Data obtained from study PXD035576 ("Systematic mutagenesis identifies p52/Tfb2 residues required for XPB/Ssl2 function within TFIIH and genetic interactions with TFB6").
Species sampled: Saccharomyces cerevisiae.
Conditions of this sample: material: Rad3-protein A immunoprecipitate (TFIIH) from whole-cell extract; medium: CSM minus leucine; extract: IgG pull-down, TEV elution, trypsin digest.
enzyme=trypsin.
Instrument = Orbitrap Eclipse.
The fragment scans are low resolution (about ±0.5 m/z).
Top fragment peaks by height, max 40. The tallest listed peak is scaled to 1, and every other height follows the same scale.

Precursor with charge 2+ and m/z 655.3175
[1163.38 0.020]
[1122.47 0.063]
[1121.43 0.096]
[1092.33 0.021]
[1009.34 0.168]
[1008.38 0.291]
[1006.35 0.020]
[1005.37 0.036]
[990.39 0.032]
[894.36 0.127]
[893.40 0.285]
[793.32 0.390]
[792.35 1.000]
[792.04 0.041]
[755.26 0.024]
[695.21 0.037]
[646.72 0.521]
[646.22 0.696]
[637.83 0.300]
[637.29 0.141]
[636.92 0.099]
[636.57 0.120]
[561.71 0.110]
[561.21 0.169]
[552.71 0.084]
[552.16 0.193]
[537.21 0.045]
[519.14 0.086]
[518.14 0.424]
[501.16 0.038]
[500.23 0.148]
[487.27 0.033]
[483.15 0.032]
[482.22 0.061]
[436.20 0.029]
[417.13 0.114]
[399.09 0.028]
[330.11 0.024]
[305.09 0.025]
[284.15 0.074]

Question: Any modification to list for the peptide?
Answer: No, nothing to report.

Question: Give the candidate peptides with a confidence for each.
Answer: STLDTPSATMSAK (0.99)

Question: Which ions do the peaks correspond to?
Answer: 305.09 y3, 436.20 y4, 537.21 y5, 695.21 y7, 792.35 y8, 893.40 y9, 1008.38 y10, 1121.43 y11, 561.21 y11^2, 417.13 b4, 518.14 b5, 1005.37 b10, 1092.33 b11, 1163.38 b12, 990.39 y10-H2O, 284.15 b3-H2O, 399.09 b4-H2O, 500.23 b5-H2O, 755.26 b8-H2O, 646.22 prec-H2O^2, 519.14 b5 isotope, 793.32 y8 isotope, 894.36 y9 isotope, 1006.35 b10 isotope, 1009.34 y10 isotope, 1122.47 y11 isotope

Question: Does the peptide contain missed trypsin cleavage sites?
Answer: Count: 0.

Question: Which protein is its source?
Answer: Cyclin CCL1 (CCL1, P37366), residues 10 to 22.

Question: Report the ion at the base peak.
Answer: The peak at m/z 792.35 is the ion y8, which here means the last 8 residues (PSATMSAK), charge 1+.

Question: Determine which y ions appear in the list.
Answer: y3, y4, y5, y7, y8, y9, y10 and y11.